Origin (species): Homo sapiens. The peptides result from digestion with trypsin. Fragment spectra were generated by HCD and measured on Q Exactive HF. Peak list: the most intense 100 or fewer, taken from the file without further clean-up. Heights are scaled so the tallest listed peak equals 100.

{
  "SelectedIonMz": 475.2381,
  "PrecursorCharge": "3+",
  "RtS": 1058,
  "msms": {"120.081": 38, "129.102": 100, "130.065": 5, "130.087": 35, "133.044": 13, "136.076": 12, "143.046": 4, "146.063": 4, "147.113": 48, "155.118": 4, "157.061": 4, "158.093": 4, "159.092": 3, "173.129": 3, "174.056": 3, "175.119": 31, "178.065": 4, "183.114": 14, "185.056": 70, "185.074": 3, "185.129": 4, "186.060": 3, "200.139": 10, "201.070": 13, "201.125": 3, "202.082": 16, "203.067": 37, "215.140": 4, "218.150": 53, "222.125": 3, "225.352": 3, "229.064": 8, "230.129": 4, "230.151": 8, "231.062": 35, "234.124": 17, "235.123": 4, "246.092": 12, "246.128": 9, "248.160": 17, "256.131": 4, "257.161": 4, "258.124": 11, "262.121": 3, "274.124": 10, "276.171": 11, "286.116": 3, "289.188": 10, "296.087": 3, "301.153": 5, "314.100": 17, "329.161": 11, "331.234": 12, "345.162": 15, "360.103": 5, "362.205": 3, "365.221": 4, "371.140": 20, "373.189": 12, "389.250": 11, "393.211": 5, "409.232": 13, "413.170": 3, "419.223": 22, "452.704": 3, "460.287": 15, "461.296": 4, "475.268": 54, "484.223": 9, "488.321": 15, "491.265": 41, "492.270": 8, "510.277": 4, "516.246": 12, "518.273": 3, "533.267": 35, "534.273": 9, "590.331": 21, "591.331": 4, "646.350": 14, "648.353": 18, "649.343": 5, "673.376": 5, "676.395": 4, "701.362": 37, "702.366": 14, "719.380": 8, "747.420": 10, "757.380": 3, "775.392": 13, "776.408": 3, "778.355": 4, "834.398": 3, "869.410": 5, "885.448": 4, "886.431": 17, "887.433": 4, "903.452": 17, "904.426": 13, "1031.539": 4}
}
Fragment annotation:
129.10,y1-18
147.11,y1
120.08,Imm-F
130.09,y1-17
533.27,y5
419.22,y4
903.45,y8
886.43,y8-17
248.16,y2
646.35,y6
775.39,y7
516.25,y5-17
246.09,b2
534.27,y5 13C
229.06,b2-17
230.15,y2-18
1031.54,y9
885.45,y8-18
887.43,y8-17 13C
778.36,b6
286.12,internal-NGN
362.21,y3
518.27,internal-NFKQ
757.38,y7-18
Suggested sequence: MNFKQELNGNTK (confidence 0.99)
PTMs: none | Molecular formula: C60H98N18O20S | Calculated monoisotopic mass: 1422.6925 Da | Precursor mass error: -0.1 ppm | Explained intensity: 33% | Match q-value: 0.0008 | Residues the ladder does not order: M1-N2